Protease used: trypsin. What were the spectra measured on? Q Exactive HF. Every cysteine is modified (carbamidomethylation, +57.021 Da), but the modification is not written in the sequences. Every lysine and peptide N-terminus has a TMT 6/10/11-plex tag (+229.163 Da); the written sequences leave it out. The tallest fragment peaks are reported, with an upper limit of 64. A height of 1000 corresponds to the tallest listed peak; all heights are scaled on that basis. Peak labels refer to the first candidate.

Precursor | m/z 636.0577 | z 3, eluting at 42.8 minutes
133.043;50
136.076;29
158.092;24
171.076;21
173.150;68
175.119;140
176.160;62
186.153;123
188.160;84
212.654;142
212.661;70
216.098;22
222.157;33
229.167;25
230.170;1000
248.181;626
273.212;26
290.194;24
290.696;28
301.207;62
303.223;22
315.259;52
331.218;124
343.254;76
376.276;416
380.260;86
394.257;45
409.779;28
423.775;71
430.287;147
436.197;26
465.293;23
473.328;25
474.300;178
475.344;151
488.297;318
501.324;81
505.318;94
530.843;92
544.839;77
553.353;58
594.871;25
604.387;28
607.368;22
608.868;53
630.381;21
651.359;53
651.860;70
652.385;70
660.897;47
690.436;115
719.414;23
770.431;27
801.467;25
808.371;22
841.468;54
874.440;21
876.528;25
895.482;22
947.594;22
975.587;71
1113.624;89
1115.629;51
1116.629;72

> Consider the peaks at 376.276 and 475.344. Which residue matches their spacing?
Here the gap is 99.068, a match for valine (V) with its residue mass of 99.068.

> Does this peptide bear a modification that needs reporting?
Nope.

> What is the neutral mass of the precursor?
Neutral mass = 3 × (m/z − 1.00728) = 1905.151 Da.

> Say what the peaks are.
y1 +K 376.276
y2 +V 475.344
y4 +SQ 690.436
b1 +A 301.207
b3^2 +KT 380.260
b4^2 +S 423.775
b5 +E 975.587
b5^2 488.297
b6^2 +I 544.839
b7^2 +Q 608.868
b8^2 +S 652.385
y5-NH3 801.467
a1 273.212
a5 947.594
p-NH3^3 630.381
tag ion 230.170

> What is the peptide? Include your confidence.
1. AKTSEIQSQVK (secure, 99%)

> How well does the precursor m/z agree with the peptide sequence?
We calculate m/z 636.0574, so the error is +0.5 ppm.

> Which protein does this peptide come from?
Apolipoprotein A-II (Apoa2, Q6LD55), residues 52 to 62.

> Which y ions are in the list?
y1, y2 and y4.

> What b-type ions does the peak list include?
b1, b3, b4, b5, b6, b7 and b8.